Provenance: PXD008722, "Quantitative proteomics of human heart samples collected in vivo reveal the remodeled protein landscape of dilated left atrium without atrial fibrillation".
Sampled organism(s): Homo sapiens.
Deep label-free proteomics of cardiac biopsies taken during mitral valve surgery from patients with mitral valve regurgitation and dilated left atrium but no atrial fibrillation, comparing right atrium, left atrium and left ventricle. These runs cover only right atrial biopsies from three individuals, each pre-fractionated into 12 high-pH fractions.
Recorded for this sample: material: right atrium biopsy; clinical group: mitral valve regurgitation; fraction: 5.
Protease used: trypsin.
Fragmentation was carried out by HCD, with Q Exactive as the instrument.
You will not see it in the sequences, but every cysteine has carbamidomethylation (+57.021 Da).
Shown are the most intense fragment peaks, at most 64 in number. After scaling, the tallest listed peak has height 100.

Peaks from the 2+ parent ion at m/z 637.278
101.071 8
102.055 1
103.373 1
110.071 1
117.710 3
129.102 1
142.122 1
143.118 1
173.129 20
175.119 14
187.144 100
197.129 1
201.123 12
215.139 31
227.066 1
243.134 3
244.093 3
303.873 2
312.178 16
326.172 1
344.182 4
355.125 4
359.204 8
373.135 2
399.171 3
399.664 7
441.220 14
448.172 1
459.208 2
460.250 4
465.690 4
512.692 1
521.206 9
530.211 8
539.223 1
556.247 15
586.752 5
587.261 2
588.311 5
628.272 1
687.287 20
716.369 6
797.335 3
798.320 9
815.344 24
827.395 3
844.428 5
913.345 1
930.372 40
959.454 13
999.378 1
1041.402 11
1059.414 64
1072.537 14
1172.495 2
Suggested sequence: TLEDQMN[+0.9840]EHR (confident, 99%)
Molecular formula: C50H80N16O21S
Theoretical neutral mass: 1272.5405 Da
Explained intensity: 81%
Bond coverage: 9 of 9
Neutral mass: 1272.541 Da
Identified fragments: y1 = 175.119 | y2 = 312.178 | y3 = 441.220 | y4 = 556.247 | y5 = 687.287 | y6 = 815.344 | y7 = 930.372 | y7^2+ = 465.690 | y8 = 1059.414 | y8^2+ = 530.211 | y9 = 1172.495 | y9^2+ = 586.752 | b2 = 215.139 | b3 = 344.182 | b4 = 459.208 | b5 = 587.261 | y4-NH3 = 539.223 | y6-H2O = 797.335 | y6-NH3 = 798.320 | y6-H2O^2+ = 399.171 | y6-NH3^2+ = 399.664 | y7-NH3 = 913.345 | y8-H2O = 1041.402 | y8-H2O^2+ = 521.206 | b2-H2O = 197.129 | b3-H2O = 326.172 | a2 = 187.144 | precursor-H2O^2+ = 628.272 | int LE = 243.134 | int DQ = 244.093 | int EDQ-H2O = 355.125 | int EDQ = 373.135 | immonium Q = 101.071 | immonium E = 102.055 | immonium H = 110.071